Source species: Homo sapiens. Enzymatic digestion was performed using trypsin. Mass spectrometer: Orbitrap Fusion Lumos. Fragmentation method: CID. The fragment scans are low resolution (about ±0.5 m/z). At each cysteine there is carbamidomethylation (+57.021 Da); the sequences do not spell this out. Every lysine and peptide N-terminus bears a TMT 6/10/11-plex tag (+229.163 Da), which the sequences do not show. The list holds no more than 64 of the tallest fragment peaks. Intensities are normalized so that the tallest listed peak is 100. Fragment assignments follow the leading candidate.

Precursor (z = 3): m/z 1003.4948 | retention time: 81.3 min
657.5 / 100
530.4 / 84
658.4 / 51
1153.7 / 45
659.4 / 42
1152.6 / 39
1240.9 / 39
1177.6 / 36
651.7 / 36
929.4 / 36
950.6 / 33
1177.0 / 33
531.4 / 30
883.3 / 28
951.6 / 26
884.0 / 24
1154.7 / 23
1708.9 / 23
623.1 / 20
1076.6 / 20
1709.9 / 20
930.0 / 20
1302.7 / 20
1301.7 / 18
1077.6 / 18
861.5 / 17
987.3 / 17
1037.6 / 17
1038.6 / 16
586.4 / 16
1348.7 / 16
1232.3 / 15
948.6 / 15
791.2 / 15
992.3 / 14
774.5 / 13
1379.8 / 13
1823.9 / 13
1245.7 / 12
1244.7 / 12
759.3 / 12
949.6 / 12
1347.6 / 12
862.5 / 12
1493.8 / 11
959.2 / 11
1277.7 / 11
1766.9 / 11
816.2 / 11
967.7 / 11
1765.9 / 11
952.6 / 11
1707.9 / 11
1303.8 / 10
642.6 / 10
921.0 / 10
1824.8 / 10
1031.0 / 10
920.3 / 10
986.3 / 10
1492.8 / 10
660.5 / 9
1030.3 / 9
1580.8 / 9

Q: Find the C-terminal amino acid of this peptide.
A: K, lysine.

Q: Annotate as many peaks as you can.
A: 530.4 = y3+ | 531.4 = y3+ 13C | 586.4 = b3+ | 623.1 = y11++ | 651.7 = y12++ | 657.5 = b4+ | 658.4 = b4+ 13C | 659.4 = y4+ | 660.5 = y4+ 13C | 759.3 = y14++ | 774.5 = y5+ | 816.2 = y15++ | 861.5 = y6+ | 862.5 = y6+ 13C | 883.3 = b15++ | 929.4 = y17++ | 948.6 = y7+ | 950.6 = b7+ | 1030.3 = y19++ | 1031.0 = b19++ | 1037.6 = b8+ | 1076.6 = y9+ | 1152.6 = b9+ | 1177.0 = y22++ | 1244.7 = y11+ | 1277.7 = y24++ | 1301.7 = y12+ | 1492.8 = b12+ | 1493.8 = b12+ 13C | 1707.9 = b14+

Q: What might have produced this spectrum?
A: PQMAPPVSDPENSQGPAAGSSDEPGK
Confidence: high, 99%

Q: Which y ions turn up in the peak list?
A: y3, y4, y5, y6, y7, y9, y11, y12, y14, y15, y17, y19, y22 and y24.

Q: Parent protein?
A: Cell division cycle-associated protein 2 (CDCA2, Q69YH5), residues 948 to 973.

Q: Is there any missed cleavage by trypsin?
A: There are none.